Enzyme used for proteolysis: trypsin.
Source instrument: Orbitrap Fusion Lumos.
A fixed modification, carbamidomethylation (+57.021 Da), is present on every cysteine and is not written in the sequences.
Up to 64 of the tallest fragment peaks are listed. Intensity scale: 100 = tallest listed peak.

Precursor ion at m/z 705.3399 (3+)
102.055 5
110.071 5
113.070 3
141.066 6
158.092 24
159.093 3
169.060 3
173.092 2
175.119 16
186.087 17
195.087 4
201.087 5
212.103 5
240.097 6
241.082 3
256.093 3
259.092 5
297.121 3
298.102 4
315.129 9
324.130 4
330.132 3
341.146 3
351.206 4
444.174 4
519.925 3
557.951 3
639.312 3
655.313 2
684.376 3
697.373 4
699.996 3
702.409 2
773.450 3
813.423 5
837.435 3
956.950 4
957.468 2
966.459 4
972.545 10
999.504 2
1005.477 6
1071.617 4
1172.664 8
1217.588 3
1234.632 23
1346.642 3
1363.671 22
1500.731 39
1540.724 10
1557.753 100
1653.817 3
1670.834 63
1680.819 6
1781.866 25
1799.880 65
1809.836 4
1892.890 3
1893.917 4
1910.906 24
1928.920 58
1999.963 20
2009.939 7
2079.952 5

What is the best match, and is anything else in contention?
1. NAEELGHEAFWEQELRR, probability 0.99

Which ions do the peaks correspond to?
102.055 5 imm. E
110.071 5 imm. H
113.070 3 none
141.066 6 none
158.092 24 a2
159.093 3 imm. W
169.060 3 b2-NH3
173.092 2 int AE-CO
175.119 16 y1
186.087 17 b2
195.087 4 int GH
201.087 5 int AE
212.103 5 none
240.097 6 none
241.082 3 int EE-H2O
256.093 3 none
259.092 5 int EE
297.121 3 b3-H2O
298.102 4 b3-NH3
315.129 9 b3
324.130 4 int GHE
330.132 3 int AEE
341.146 3 none
351.206 4 y5^2+
444.174 4 b4
519.925 3 none
557.951 3 none
639.312 3 none
655.313 2 none
684.376 3 y5-NH3
697.373 4 none
699.996 3 none
702.409 2 none
773.450 3 none
813.423 5 y6-NH3
837.435 3 none
956.950 4 none
957.468 2 none
966.459 4 none
972.545 10 none
999.504 2 y7-NH3
1005.477 6 none
1071.617 4 none
1172.664 8 none
1217.588 3 none
1234.632 23 y9
1346.642 3 y10-NH3
1363.671 22 y10
1500.731 39 y11
1540.724 10 y12-NH3
1557.753 100 y12
1653.817 3 y13-NH3
1670.834 63 y13
1680.819 6 none
1781.866 25 y14-H2O
1799.880 65 y14
1809.836 4 none
1892.890 3 none
1893.917 4 none
1910.906 24 y15-H2O
1928.920 58 y15
1999.963 20 y16
2009.939 7 none
2079.952 5 none

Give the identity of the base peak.
m/z 1557.753, ion y12, the last 12 residues (GHEAFWEQELRR), charge 1+.

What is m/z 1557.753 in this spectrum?
The ion y12 gives the peak at m/z 1557.753; it corresponds to the last 12 residues (GHEAFWEQELRR), charge 1+.

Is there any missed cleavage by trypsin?
No cut occurred after R16, so the count is 1.